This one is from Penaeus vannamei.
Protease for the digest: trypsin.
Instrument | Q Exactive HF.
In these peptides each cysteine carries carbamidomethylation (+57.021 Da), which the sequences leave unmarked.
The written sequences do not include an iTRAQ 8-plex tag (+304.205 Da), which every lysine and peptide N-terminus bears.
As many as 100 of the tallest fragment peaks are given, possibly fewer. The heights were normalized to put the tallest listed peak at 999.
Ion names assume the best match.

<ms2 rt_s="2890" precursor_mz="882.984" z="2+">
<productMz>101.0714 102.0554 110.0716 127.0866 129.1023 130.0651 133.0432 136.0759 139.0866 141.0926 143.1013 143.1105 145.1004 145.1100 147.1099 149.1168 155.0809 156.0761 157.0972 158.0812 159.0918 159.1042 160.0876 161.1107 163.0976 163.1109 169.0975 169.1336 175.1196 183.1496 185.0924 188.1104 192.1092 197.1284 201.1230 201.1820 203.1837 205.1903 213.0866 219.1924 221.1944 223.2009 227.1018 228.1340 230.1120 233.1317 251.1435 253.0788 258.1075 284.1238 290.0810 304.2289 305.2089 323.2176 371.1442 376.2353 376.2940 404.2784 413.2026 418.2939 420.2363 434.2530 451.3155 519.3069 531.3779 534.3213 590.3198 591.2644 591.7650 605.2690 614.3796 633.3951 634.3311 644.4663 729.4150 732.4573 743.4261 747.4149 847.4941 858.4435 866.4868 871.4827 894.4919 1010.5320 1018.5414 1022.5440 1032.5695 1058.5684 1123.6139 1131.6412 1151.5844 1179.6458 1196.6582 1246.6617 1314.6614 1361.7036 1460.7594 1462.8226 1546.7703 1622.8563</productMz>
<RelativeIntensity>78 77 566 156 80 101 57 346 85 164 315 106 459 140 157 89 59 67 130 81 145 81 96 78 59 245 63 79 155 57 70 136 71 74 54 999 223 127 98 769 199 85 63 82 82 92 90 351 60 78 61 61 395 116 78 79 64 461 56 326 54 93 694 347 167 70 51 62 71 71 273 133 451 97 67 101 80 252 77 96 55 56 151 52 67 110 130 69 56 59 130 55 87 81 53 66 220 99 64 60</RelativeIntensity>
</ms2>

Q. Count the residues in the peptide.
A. Length: 9 residues.

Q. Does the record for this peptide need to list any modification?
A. None to report.

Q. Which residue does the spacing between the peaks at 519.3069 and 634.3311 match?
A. The spacing comes out at 115.0242. That corresponds to aspartate (D), residue mass 115.0269.

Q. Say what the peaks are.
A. 451.3155: y(1) +K, 614.3796: y(2) +Y, 743.4261: y(3) +E, 871.4827: y(4) +Q, 1018.5414: y(5) +F, 1131.6412: y(6) +L, 1246.6617: y(7) +D, 1361.7036: y(8) +D, 404.2784: b(1) +V, 519.3069: b(2) +D, 634.3311: b(3) +D, 747.4149: b(4) +L, 894.4919: b(5) +F, 1022.5440: b(6) +Q, 1151.5844: b(7) +E, 1314.6614: b(8) +Y, 729.4150: b(4)-H2O, 866.4868: a(5), 101.0714: Imm-Q, 102.0554: Imm-E, 136.0759: Imm-Y

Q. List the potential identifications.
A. VDDLFQEYK
Confidence: 99%